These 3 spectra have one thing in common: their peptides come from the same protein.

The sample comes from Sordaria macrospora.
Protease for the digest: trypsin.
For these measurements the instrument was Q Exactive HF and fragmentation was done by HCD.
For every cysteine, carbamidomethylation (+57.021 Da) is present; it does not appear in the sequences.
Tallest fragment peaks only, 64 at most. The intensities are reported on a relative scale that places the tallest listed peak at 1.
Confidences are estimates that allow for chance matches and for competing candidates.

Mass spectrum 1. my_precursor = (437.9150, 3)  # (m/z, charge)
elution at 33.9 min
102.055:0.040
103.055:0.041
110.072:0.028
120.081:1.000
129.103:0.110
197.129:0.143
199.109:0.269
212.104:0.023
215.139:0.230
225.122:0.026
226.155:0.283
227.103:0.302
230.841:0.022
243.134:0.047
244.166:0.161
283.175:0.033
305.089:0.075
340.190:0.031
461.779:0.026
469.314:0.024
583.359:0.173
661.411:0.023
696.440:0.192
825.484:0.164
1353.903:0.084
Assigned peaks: a1 102.055; immonium F 120.081; y1-H2O 129.103; int. PE-CO 199.109; int. GGP 212.104; a2 215.139; b2-H2O 225.122; y2-H2O 226.155; int. PE 227.103; b2 243.134; y2 244.166; int. GPK 283.175; int. PEL 340.190; y4 469.314; y6 583.359; y7 696.440; y8 825.484
Matches:
#1 ELFPELGGPKPK, 99%

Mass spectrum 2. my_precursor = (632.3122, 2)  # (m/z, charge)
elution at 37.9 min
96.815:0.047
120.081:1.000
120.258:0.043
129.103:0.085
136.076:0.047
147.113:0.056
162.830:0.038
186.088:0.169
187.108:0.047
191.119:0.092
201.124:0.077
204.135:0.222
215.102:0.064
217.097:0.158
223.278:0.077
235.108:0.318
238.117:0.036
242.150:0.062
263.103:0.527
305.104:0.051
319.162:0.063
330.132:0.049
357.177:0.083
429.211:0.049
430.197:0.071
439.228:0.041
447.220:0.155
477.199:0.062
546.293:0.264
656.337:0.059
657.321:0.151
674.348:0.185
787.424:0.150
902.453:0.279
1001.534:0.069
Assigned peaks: immonium F 120.081; y1-H2O 129.103; y1 147.113; y2-NH3 187.108; y2 204.135; int. DV 215.102; a2 235.108; int. IQ 242.150; b2 263.103; y3 319.162; int. DVD 330.132; int. DIQ 357.177; y4-H2O 429.211; y4-NH3 430.197; y4 447.220; b4 477.199; y5 546.293; y6-H2O 656.337; y6-NH3 657.321; y6 674.348; y7 787.424; y8 902.453; y9 1001.534
Matches:
#1 FDVDIQVQDGK, 99%

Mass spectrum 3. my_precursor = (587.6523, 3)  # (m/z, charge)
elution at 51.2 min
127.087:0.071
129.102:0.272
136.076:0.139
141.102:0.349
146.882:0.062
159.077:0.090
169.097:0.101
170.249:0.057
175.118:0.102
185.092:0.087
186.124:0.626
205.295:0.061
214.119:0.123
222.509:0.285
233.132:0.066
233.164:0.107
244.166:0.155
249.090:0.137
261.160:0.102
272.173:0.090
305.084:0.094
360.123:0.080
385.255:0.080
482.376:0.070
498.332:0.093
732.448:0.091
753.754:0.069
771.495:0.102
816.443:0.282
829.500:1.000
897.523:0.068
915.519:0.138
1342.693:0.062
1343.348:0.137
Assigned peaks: y1 175.118; a2 186.124; b2 214.119; int. TM[+15.9949] 249.090; y2 272.173; y3 385.255; y4 498.332; y6 732.448; y7 829.500
Matches:
#1 NVETM[+15.9949]LLDPPHILPR, 99%

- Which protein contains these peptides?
  K Homology domain-containing protein (SMACR_06322, A0A8S9A2Y0).

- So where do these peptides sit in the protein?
  ELFPELGGPKPK (68-79), NVETMLLDPPHILPR (138-152), FDVDIQVQDGK (735-745).

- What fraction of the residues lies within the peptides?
  Coverage 3% (38/1285 residues).